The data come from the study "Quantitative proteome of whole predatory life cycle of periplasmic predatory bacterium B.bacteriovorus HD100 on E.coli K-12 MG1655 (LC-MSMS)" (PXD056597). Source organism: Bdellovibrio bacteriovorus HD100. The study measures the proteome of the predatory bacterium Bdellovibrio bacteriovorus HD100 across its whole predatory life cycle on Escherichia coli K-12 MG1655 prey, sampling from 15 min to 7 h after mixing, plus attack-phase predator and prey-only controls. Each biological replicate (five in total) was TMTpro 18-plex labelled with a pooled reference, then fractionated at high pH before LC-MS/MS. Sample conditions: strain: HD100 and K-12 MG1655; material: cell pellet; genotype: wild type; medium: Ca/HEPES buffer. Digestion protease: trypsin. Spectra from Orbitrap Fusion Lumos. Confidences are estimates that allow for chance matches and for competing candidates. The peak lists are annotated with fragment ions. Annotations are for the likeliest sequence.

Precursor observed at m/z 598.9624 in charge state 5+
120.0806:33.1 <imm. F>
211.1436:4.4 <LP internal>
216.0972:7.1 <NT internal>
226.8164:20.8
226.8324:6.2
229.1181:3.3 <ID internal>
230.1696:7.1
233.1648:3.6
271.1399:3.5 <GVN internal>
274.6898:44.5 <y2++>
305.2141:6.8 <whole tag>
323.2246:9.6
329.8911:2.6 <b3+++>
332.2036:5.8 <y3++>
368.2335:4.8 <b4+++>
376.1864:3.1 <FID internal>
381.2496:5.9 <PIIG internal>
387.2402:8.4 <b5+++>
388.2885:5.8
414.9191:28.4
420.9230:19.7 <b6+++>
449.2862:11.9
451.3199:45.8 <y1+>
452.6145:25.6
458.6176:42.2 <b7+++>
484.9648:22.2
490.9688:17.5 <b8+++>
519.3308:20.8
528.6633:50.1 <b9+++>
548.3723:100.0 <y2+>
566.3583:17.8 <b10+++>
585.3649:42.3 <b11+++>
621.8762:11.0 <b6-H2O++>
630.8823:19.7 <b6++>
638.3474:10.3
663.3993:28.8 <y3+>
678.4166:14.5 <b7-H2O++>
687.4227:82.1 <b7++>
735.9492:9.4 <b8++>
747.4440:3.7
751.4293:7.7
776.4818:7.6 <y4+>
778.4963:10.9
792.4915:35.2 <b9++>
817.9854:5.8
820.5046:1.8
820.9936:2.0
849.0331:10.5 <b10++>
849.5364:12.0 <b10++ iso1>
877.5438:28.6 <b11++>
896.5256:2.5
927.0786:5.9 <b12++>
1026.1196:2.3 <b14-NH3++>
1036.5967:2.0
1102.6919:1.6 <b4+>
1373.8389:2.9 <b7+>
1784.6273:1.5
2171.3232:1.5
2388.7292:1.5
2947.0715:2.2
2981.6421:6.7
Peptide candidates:
  [TMTpro]-LK[TMTpro]HDGTLPIIGVNTFIDPK[TMTpro], 0.99
Calculated monoisotopic mass: 2989.7786 Da
Error: -1.0 ppm
Share of listed intensity explained: 77%
Taxon: Bdellovibrio bacteriovorus
Observed mass: 2989.776 Da
Stretches of unproven order: L1-H3, N13-F15